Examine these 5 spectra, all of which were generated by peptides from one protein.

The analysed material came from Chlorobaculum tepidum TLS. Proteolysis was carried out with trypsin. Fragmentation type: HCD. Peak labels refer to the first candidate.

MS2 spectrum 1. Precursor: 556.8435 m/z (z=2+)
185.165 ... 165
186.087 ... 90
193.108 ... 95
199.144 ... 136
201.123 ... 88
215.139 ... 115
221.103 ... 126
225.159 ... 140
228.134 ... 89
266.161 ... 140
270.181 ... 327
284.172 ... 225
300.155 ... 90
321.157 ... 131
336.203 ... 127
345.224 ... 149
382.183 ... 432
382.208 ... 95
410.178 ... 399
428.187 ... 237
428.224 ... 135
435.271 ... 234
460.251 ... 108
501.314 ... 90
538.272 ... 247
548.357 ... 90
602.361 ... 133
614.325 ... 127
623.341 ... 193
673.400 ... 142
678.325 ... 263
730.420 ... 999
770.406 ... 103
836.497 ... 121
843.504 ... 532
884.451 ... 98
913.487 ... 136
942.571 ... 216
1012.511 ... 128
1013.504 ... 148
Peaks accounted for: 270.181 = b3, 501.314 = y5, 602.361 = y6, 673.400 = y7, 730.420 = y8, 843.504 = y9, 942.571 = y10
Proposed sequence: VAVLGATGLVGR (99%)

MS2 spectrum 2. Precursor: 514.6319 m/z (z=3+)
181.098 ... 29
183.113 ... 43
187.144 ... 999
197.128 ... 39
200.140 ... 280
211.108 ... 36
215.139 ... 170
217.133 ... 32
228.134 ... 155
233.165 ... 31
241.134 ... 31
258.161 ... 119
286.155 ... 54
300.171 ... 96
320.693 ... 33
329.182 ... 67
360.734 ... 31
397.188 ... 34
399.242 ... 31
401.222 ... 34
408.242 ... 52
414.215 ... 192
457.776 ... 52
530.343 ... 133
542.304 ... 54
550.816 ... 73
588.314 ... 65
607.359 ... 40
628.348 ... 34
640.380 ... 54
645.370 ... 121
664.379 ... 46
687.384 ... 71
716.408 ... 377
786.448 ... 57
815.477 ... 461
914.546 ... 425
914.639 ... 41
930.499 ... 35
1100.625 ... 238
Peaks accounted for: 187.144 = a2, 197.128 = b2-18, 200.140 = y3-17^2, 215.139 = b2, 228.134 = int. LN, 258.161 = int. WV-28, 286.155 = int. WV, 300.171 = int. LW, 329.182 = b3, 399.242 = int. LWV, 408.242 = y7^2, 414.215 = int. NLW, 457.776 = y8^2, 530.343 = y4, 542.304 = y9-17^2, 550.816 = y9^2, 607.359 = y10^2, 628.348 = b5, 645.370 = y5, 664.379 = y11^2, 716.408 = y6, 815.477 = y7, 914.546 = y8, 1100.625 = y9
Proposed sequence: TLNLWVVADNLRK (99%)

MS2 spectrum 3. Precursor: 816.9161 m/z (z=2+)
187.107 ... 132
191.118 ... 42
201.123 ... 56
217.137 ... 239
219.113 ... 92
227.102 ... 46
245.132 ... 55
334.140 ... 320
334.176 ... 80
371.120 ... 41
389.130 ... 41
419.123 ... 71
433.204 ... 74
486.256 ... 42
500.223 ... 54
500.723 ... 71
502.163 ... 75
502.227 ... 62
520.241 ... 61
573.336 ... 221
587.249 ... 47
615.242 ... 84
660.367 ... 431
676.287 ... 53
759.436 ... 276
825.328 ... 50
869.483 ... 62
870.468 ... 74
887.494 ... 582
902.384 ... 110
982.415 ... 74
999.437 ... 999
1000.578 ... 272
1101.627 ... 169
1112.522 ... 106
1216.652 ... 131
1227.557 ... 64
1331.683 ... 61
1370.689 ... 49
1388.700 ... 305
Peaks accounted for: 201.123 = int. TV, 217.137 = a2, 245.132 = b2, 389.130 = int. GDDT, 419.123 = int. MGDD, 573.336 = y5, 615.242 = b6-18, 660.367 = y6, 759.436 = y7, 869.483 = y8-18, 870.468 = y8-17, 887.494 = y8, 1000.578 = y9, 1101.627 = y10, 1216.652 = y11, 1331.683 = y12, 1370.689 = y13-18, 1388.700 = y13
Proposed sequence: IMGDDTIQVSPTTVR (99%)
Probably mixed in: SVFADIPPEQDEER/2 at m/z 816.38, with 187.107 = b2, 334.176 = b3, 433.204 = y3, 520.241 = b5, 676.287 = y5, 902.384 = y7, 999.437 = y8, 1112.522 = y9

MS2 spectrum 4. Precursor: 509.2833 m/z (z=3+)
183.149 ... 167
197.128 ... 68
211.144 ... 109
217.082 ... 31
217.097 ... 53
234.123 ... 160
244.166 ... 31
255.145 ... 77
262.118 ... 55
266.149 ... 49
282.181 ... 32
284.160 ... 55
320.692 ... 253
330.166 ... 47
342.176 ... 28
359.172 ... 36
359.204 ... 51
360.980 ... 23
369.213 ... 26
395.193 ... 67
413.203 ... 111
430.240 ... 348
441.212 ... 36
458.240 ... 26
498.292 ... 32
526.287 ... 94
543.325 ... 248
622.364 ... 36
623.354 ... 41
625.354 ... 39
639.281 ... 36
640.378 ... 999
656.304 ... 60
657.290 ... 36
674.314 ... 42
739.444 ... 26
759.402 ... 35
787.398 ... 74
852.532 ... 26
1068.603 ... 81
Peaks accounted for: 183.149 = int. PL-28, 197.128 = int. PV, 211.144 = int. PL, 217.082 = int. SE, 234.123 = a2, 255.145 = y2-17, 262.118 = b2, 266.149 = int. PVS-18, 282.181 = int. PLA, 284.160 = int. PVS, 320.692 = y6^2, 330.166 = int. SEL, 342.176 = y3-17, 359.172 = b3, 359.204 = y3, 369.213 = int. PLAS, 413.203 = int. PVSE, 430.240 = y4, 441.212 = b4-17, 458.240 = b4, 526.287 = y10-17^2, 543.325 = y5, 622.364 = y6-18, 623.354 = y6-17, 625.354 = int. PVSELV, 640.378 = y6, 656.304 = b6-18, 657.290 = b6-17, 674.314 = b6, 739.444 = y7, 759.402 = a7, 787.398 = b7, 852.532 = y8, 1068.603 = y10
Proposed sequence: NFPVSELVPLASPR (99%)

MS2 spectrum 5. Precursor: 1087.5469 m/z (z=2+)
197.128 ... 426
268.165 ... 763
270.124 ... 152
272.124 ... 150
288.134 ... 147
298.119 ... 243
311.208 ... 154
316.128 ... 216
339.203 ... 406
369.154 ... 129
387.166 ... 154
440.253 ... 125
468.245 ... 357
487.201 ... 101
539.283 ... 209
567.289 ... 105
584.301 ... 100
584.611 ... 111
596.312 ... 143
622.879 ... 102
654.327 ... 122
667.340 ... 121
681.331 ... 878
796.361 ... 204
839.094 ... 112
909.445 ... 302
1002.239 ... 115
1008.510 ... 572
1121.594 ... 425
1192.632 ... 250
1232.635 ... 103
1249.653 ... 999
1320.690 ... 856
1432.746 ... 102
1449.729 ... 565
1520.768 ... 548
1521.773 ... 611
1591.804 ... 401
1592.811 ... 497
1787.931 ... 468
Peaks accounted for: 197.128 = int. PV, 268.165 = int. APV, 272.124 = int. AAE, 288.134 = a2, 298.119 = b2-18, 316.128 = b2, 339.203 = int. APVA, 369.154 = b3-18, 387.166 = b3, 468.245 = int. PVAAE, 539.283 = int. PVAAEA, 567.289 = y5, 654.327 = b6, 681.331 = y6, 796.361 = y7, 909.445 = y8, 1008.510 = y9, 1121.594 = y10, 1192.632 = y11, 1232.635 = y12-17, 1249.653 = y12, 1320.690 = y13, 1449.729 = y14, 1520.768 = y15, 1521.773 = y15+i, 1591.804 = y16, 1592.811 = y16+i, 1787.931 = y18
Proposed sequence: EWAPVAAEAGAIVIDNSSAFR (99%)

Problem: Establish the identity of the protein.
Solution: Aspartate-semialdehyde dehydrogenase (asd, Q8KB62).

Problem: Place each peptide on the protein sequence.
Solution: VAVLGATGLVGR (9-20), NFPVSELVPLASPR (30-43), EWAPVAAEAGAIVIDNSSAFR (83-103), IMGDDTIQVSPTTVR (224-238), TLNLWVVADNLRK (309-321).

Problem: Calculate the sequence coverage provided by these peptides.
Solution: Residue count: 75 covered of 338 total (22%).